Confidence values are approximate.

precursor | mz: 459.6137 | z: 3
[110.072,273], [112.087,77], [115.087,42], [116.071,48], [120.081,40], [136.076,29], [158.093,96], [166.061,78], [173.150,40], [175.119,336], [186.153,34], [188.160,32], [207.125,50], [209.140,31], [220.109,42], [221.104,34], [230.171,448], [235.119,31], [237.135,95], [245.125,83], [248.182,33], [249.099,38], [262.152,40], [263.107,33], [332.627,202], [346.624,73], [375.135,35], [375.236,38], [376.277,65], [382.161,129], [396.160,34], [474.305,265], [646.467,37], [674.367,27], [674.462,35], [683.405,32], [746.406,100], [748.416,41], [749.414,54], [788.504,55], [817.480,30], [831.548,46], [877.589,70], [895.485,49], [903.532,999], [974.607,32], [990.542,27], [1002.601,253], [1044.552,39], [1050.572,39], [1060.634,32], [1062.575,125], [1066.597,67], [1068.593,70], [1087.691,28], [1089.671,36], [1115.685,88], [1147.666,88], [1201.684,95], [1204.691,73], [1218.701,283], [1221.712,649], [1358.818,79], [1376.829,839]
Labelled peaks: [(903.532, "b4"), (1376.829, "prec"), (230.171, "intact tag"), (175.119, "y1"), (474.305, "y4"), (1002.601, "b5"), (158.093, "y1-NH3"), (1115.685, "b6"), (245.125, "y2-NH3"), (112.087, "imm. R-NH3"), (788.504, "b3"), (262.152, "y2"), (375.236, "y3"), (646.467, "a2"), (674.462, "b2"), (1060.634, "y7"), (974.607, "a5"), (1087.691, "a6")]
Putative peptide: [TMT6plex]-SK[TMT6plex]NDVLSR (very high)
Chemical formula: C53[13C]8H107N15[15N]2O18; Error: +0.3 ppm; Share of listed intensity explained: 51%; Bonds covered: 7 of 7; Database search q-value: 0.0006; From protein: Rab11 family-interacting protein 1 (RAB11FIP1, Q6WKZ4)

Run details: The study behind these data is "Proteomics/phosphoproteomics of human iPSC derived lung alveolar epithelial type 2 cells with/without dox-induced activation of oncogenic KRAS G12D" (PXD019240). Organism(s): Homo sapiens. Recorded for this sample: strain: iPSC line with NKX2-1 GFP and SFTPC tdTomato reporters; material: iPSC-derived alveolar epithelial type 2 cells; genotype: doxycycline-inducible KRAS G12D in AAVS1; extract: whole proteome; tmt mix: doxycycline vs vehicle. Digestion: trypsin. Acquisition was done on Q Exactive HF-X. The peak lists were processed by MaxQuant, which moves fragments of known charge to their 1+ m/z.